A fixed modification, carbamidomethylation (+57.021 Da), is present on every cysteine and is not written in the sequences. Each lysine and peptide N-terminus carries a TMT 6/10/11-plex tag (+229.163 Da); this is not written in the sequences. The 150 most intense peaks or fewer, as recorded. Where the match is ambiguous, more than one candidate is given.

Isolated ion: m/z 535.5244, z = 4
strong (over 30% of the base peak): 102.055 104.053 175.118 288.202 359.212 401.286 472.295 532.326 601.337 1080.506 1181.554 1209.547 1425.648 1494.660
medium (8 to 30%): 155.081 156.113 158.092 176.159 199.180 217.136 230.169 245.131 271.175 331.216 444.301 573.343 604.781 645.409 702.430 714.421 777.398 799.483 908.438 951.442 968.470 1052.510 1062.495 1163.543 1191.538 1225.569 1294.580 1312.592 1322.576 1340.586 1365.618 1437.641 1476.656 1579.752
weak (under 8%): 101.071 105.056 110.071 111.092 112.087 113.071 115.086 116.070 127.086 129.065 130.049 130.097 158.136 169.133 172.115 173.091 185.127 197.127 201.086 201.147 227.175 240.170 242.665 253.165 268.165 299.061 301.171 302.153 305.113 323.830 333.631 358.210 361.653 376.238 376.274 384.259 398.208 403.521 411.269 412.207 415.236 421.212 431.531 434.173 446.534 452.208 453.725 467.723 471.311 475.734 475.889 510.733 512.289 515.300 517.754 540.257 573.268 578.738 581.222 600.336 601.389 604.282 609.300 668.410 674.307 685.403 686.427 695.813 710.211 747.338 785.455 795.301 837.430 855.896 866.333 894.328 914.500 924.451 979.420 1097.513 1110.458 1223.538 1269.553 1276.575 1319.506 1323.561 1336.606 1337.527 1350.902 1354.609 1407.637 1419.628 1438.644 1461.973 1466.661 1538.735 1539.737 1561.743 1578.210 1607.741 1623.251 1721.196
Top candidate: EIEIAEQEMPGLMLLR, carrying a potassium ion in place of a proton (+37.956 Da) at an undetermined site (0.90)
From protein: Adenosylhomocysteinase (NEMVEDRAFT_v1g192745, A7SRK8) | Position in protein: 68-83 | Protein's organism: Nematostella vectensis
Fragment ions:
101.071 → immonium Q
102.055 → immonium E
104.053 → immonium M
105.056 → immonium M isotope
112.087 → immonium R-NH3
127.086 → int PG-CO
155.081 → int PG
158.092 → y1-NH3+
173.091 → int AE-CO
175.118 → y1+
185.127 → int IA
199.180 → int LL-CO
201.086 → int AE
201.147 → y3++
217.136 → int LM-CO
227.175 → int LL
230.169 → cleaved tag
245.131 → int LM
268.165 → int PGL
271.175 → y2-NH3+
288.202 → y2+
302.153 → int GLM
331.216 → a1+
359.212 → b1+
384.259 → y3-NH3+
401.286 → y3+
415.236 → int GLML
444.301 → a2+
472.295 → b2+
512.289 → int PGLML
515.300 → y4-NH3+
532.326 → y4+
540.257 → y9-H2O++
573.343 → a3+
601.337 → b3+
604.282 → y10-H2O++
604.781 → y10-NH3++
645.409 → y5+
685.403 → y6-NH3+
686.427 → a4+
702.430 → y6+
714.421 → b4+
785.455 → b5+
799.483 → y7+
914.500 → b6+
1080.506 → y9-NH3+
1097.513 → y9+
1181.554 → a8+
1191.538 → b8-H2O+
1209.547 → b8+
1225.569 → y10+
1312.592 → a9+
1322.576 → b9-H2O+
1323.561 → b9-NH3+
1336.606 → y11-H2O+
1340.586 → b9+
1354.609 → y11+
1407.637 → y12-H2O+
1419.628 → b10-H2O+
1425.648 → y12+
1437.641 → b10+
1438.644 → b10+ isotope
1476.656 → b11-H2O+
1494.660 → b11+
1538.735 → y13+
1539.737 → y13+ isotope
1579.752 → a12+
1607.741 → b12+

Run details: Source organism: Nematostella vectensis. Recorded for this sample: material: decellularized mesoglea (extracellular matrix). The protein sample was treated with trypsin for digestion. The mass spectrometer used for acquisition was Q Exactive.